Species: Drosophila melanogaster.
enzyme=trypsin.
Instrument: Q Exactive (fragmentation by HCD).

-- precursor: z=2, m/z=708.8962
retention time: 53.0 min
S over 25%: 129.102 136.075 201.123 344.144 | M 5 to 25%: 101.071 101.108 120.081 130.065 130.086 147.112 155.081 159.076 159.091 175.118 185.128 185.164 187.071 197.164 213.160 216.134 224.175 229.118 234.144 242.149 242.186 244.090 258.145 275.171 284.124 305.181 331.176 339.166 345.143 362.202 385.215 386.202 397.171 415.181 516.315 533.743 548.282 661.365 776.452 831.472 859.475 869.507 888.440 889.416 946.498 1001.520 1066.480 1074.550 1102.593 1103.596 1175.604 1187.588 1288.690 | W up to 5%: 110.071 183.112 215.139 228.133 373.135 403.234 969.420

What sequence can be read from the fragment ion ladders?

Charge 2+ and m/z 708.8962 put the neutral mass of the precursor at 1415.778 Da.

y series, C-terminal end first, starting from the mass of water plus a proton (19.018):
y1 147.112: +128.094 = K
y2 234.144: +87.032 = S
y3 305.181: +71.037 = A
y4 362.202: +57.021 = G
y5 548.282: +186.080 = W
y6 661.365: +113.083 = L/I
y8 831.472: +170.107 = possibly A + V, or G + L/I (order not shown)
y9 946.498: +115.026 = D
y10 1074.550: +128.052 = Q
y11 1175.604: +101.054 = T
y12 1288.690: +113.086 = L/I
Gap between the last y ion and the whole peptide (MH+): 128.10 = K

b ladder (N-terminus first), start = proton (1.007):
b2 242.186: +241.179 = possibly K + L/I (order not shown)
b(n) 869.507: +627.321 = a gap of unknown composition

Partial sequence: KLTQD<170.107>LWGASK. L stands for leucine or isoleucine, which have the same mass.

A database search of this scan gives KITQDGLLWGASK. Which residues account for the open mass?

GL weighs 170.106, for the gap of 170.107.
Peptide mass: 1415.777 Da (calculated).

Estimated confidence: very high
Peak assignments:
- 101.071: imm Q
- 101.108: a1
- 129.102: y1-H2O
- 130.086: y1-NH3
- 147.112: y1
- 159.091: imm W
- 216.134: y2-H2O
- 224.175: b2-H2O
- 234.144: y2
- 242.186: b2
- 305.181: y3
- 362.202: y4
- 548.282: y5
- 661.365: y6
- 831.472: y8
- 869.507: b8
- 946.498: y9
- 1074.550: y10
- 1175.604: y11
- 1288.690: y12